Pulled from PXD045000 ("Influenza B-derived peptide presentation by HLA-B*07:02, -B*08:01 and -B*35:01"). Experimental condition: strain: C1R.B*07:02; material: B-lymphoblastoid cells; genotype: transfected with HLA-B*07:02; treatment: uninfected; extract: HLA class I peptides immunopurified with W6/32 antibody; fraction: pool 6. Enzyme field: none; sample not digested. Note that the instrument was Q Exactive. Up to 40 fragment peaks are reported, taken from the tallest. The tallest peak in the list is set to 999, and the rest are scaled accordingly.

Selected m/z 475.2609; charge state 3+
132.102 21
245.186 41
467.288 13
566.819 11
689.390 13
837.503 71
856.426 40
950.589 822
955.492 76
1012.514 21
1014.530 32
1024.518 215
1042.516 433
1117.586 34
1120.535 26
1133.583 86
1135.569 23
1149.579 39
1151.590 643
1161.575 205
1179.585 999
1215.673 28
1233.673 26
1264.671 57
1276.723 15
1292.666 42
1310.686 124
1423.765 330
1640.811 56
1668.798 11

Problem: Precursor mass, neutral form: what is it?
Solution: Mass (neutral) 1422.761 Da, computed as (m/z − 1.00728) × 3.

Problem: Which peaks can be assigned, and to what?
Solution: 132.10 (y1) | 245.19 (y2) | 856.43 (b7) | 955.49 (b8) | 1042.52 (b9) | 1179.59 (b10) | 1292.67 (b11) | 1024.52 (b9-18) | 1161.58 (b10-18) | 1014.53 (a9) | 1151.59 (a10) | 1264.67 (a11) | 1423.77 (parent)

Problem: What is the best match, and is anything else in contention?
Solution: RPRTSEEVSHIL - confident, 99%

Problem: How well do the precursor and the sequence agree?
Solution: Theoretical m/z 475.2599; mass error +2.1 ppm.

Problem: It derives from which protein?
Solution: D-2-hydroxyglutarate dehydrogenase, mitochondrial (D2HGDH, Q8N465), residues 105 to 116.

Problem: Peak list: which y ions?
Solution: y1 and y2.